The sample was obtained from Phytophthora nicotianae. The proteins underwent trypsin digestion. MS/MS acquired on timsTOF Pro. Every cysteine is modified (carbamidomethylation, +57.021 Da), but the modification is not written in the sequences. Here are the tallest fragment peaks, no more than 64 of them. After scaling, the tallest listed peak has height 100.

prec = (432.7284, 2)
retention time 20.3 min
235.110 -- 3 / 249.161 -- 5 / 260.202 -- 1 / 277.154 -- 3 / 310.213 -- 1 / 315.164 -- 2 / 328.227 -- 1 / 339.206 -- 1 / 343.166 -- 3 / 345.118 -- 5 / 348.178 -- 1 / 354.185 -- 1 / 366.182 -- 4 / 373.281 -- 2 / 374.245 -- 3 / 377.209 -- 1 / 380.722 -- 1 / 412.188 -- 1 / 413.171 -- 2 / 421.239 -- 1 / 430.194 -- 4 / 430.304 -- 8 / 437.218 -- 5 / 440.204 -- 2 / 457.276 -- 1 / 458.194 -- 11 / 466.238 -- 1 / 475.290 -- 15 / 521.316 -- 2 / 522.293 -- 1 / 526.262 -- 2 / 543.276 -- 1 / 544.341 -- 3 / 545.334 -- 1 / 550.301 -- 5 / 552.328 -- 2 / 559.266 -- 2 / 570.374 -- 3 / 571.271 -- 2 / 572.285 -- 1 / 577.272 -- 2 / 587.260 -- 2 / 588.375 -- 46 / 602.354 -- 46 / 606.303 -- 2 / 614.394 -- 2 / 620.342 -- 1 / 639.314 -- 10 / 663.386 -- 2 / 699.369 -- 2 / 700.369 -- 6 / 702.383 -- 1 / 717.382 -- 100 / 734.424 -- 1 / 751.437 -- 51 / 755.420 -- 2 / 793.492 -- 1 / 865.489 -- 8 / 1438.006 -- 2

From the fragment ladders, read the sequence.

Precursor (2+) at m/z 432.7284: neutral mass 863.442 Da.

In the y series, reading runs from the C-terminus and begins at water plus a proton (19.018):
y2 260.202: +241.184 = a gap, perhaps K + L/I
y3 373.281: +113.079 = L/I
y4 430.304: +57.023 = G
y5 545.334: +115.030 = D
y6 602.354: +57.020 = G
y7 717.382: +115.028 = D
Whole peptide (MH+) minus the last y ion: 147.07 = F

So far the sequence reads FDGDGL[241.184], with masses in place of the unread parts. I and L are not distinguished.

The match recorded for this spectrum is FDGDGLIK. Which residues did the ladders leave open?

Gap 241.184 -> IK (241.179)
Whole peptide: calculated 863.439 Da, measured 863.442.

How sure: almost certain, 99%
Peaks accounted for:
260.202 → y(2)
373.281 → y(3)
430.304 → y(4)
545.334 → y(5)
602.354 → y(6)
717.382 → y(7)
699.369 → y(7)-H2O
235.110 → a(2)
343.166 → internal GDGL